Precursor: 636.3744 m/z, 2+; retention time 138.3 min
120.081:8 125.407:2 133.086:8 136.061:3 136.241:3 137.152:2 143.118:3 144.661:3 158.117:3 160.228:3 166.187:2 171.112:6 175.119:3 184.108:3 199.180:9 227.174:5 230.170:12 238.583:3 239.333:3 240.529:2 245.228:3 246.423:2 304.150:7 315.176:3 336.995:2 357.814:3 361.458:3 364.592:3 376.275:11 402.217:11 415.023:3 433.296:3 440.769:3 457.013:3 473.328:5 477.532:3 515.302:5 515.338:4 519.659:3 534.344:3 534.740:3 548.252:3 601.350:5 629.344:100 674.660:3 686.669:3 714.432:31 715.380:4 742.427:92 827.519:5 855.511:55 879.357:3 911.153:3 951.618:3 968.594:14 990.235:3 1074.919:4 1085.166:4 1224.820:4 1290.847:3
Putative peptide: [TMT6plex]-GDINILLIGD [99%]
PTMs: a TMT 6/10/11-plex tag on the N-terminus
Elemental formula: C54[13C]4H99N12[15N]O18
Share of listed intensity explained: 70%
Bonds covered: 6 of 9
Protein: DNA replication licensing factor MCM3 (MCM3, P25205)
Organism: Homo sapiens
Order taken from the database: G1-D2, I8-D10
Peak labels: internal-IG-CO 143.118 | internal-IG 171.112 | internal-IL-CO 199.180 | internal-IL 227.174 | cleaved tag 230.170 | y3 304.150 | b2 402.217 | b3 515.302 | a4 601.350 | b4 629.344 | a5 714.432 | b5 742.427 | a6 827.519 | b6 855.511 | b7 968.594

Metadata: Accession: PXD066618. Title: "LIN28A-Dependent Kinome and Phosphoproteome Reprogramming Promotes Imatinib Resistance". Species sampled: Homo sapiens. Sample details: material: cells; medium: IMDM with GlutaMAX and 10% fetal bovine serum; extract: pSer/pThr phosphopeptides (Ti4+-IMAC). Digestion enzyme: trypsin. Acquisition: HCD on Q Exactive Plus.